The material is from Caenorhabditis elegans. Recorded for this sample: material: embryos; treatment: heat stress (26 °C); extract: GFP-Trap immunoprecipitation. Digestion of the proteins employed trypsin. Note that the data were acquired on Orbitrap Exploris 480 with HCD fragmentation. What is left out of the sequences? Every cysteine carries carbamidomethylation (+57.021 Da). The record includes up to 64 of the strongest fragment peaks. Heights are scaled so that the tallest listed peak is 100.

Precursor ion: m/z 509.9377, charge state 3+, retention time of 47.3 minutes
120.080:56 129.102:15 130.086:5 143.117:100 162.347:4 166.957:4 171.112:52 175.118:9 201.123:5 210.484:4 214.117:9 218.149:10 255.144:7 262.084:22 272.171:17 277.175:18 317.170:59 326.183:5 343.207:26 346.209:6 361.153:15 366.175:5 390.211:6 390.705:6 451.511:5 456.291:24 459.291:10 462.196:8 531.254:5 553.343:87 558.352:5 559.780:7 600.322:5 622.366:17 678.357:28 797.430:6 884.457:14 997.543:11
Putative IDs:
1. AVVNM[+15.9949]ISFN[-17.0265]PIAPR (0.75)
Measured neutral mass: 1526.791 Da
Fragment ions:
y1 175.118
y2 272.171
y3 343.207
y4 456.291
y5 553.343
y5^2 277.175
y7 797.430
y8 884.457
y9 997.543
b2 171.112
b5 531.254
y2-NH3 255.144
y3-NH3 326.183
y6-NH3^2 317.170
y7-NH3^2 390.705
a2 143.117
internal IS 201.123
internal VN 214.117
internal NM[+15.9949] 262.084
internal VNM[+15.9949] 361.153
imm. F 120.080